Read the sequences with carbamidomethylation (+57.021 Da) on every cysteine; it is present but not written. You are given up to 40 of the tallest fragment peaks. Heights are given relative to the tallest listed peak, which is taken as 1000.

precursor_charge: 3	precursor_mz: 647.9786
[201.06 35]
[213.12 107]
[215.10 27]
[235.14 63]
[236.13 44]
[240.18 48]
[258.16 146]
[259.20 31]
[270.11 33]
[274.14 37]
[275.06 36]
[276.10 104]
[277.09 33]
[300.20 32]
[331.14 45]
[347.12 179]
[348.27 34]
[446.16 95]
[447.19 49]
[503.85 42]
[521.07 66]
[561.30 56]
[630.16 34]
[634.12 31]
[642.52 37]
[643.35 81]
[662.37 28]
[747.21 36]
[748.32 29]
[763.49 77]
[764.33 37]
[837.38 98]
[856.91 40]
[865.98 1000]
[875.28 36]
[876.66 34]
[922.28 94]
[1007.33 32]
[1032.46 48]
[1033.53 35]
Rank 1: VIGFCRPEQMYDVAEK, probability 0.99
Mods: only the fixed ones; Formula: C85H132N22O26S2; Calculated mass: 1940.9125 Da; Precursor error: +0.8 ppm; Matched intensity: 28%; Cleavages seen: 8 of 15; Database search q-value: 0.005; Neutral mass: 1940.914 Da
Matched peaks: b2 213.12, y2-18 258.16, b3 270.11, y2 276.10, y3 347.12, y4 446.16, y5 561.30, y12^2 763.49, y15^2 922.28

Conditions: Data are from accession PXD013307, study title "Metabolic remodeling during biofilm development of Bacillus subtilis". The sample under study is from Bacillus subtilis subsp. subtilis NCIB 3610 = ATCC 6051 = DSM 10. The sample: strain: NCIB 3610; material: pellicle biofilm cells; time: 32 h. Peptides were generated by digestion with trypsin. Frag. method: HCD. Fragment masses are of low resolution, good to about 0.5 m/z.